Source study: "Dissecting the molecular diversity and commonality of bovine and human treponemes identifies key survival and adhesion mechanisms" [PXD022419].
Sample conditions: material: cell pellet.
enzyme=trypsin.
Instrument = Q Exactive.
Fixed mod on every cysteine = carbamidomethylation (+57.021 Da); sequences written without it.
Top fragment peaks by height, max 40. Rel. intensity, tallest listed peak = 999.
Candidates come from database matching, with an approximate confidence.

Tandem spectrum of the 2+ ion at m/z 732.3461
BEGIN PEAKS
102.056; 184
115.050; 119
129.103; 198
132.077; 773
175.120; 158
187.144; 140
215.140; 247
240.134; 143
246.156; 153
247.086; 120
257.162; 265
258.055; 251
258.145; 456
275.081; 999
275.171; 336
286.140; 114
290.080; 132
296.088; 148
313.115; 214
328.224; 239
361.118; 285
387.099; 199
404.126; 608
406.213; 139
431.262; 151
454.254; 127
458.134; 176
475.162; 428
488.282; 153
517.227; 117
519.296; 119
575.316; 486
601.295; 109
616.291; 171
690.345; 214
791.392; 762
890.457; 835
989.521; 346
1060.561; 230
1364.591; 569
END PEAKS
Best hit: NCEAVVTDSGGVQK 0.99
Elemental formula: C58H98N18O24S
Monoisotopic mass: 1462.6722 Da
Mass error: +3.7 ppm
Explained intensity: 68%
Bonds covered: 10 of 13
From protein: UDP-N-acetylglucosamine 2-epimerase (Non-hydrolyzing) (FUT82_08550, A0A0B7GTV6)
Protein positions: 275-288
Residues whose order the peaks leave open: N1-C2, G11-V12, Q13-K14
Fragment assignments: y(2) (275.171); y(4) (431.262); y(5) (488.282); y(6) (575.316); y(7) (690.345); y(8) (791.392); y(9) (890.457); y(10) (989.521); y(11) (1060.561); b(2) (275.081); b(3) (404.126); b(4) (475.162); y(1)-H2O (129.103); y(2)-H2O (257.162); y(2)-NH3 (258.145); b(2)-NH3 (258.055); b(3)-NH3 (387.099); b(4)-NH3 (458.134); a(2) (247.086); int GG (115.050); int CE (290.080); int CEA (361.118); Imm-E (102.056)